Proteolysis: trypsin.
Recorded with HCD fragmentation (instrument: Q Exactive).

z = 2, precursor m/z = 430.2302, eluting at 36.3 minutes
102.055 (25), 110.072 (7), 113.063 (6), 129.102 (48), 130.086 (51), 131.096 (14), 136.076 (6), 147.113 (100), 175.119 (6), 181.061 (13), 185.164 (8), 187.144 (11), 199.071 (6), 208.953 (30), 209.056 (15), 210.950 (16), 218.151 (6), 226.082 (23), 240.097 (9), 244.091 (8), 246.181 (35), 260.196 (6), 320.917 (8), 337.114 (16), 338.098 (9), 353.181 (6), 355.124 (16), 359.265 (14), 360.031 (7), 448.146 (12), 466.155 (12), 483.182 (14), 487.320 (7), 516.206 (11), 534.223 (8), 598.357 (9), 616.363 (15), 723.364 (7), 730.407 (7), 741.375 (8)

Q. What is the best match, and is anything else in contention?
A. ENEQLVK
Est. probability: 0.99
Close rivals: -

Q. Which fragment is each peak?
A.
y1 147.113
y2 246.181
y3 359.265
y4 487.320
y5 616.363
y6 730.407
b2 244.091
y1-18 129.102
y1-17 130.086
y5-18 598.357
b2-18 226.082
b3-18 355.124
b4-18 483.182
a1 102.055

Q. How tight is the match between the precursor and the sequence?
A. The calculated m/z comes out at 430.2296, for an error of +1.3 ppm.

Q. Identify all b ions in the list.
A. b2.

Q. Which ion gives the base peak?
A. m/z 147.113 corresponds to y1, i.e. the last residue (K), charge 1+.

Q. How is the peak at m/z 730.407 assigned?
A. Peak m/z 730.407 -> y6: the last 6 residues (NEQLVK), charge 1+.